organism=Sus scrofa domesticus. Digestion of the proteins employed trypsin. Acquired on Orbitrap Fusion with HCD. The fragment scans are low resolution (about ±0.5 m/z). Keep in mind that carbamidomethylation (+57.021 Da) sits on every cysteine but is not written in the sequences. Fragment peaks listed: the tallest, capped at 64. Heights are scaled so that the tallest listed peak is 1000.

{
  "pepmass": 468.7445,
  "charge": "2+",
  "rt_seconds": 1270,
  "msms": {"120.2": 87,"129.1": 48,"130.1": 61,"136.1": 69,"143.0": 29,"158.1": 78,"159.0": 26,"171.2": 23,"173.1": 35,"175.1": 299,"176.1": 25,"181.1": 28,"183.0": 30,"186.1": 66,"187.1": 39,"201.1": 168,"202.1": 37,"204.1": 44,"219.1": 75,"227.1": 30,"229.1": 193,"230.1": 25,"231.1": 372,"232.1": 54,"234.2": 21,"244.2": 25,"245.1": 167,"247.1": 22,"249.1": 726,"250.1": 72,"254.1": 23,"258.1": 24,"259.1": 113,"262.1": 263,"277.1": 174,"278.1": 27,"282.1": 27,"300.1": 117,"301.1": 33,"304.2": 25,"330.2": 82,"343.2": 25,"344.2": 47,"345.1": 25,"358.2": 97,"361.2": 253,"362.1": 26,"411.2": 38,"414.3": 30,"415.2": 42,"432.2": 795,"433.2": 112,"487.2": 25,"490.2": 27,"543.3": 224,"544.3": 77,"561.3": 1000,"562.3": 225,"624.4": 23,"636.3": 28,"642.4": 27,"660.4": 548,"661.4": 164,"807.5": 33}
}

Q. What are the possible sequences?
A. EFVEAVSR, 0.99

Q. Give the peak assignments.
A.
* 120.2 = imm. F
* 158.1 = y1-NH3
* 175.1 = y1
* 244.2 = y2-H2O
* 245.1 = y2-NH3
* 249.1 = a2
* 259.1 = b2-H2O
* 262.1 = y2
* 277.1 = b2
* 343.2 = y3-H2O
* 344.2 = y3-NH3
* 358.2 = b3-H2O
* 361.2 = y3
* 362.1 = y3 iso1
* 414.3 = y4-H2O
* 415.2 = y4-NH3
* 432.2 = y4
* 433.2 = y4 iso1
* 487.2 = b4-H2O
* 543.3 = y5-H2O
* 561.3 = y5
* 562.3 = y5 iso1
* 642.4 = y6-H2O
* 660.4 = y6
* 661.4 = y6 iso1
* 807.5 = y7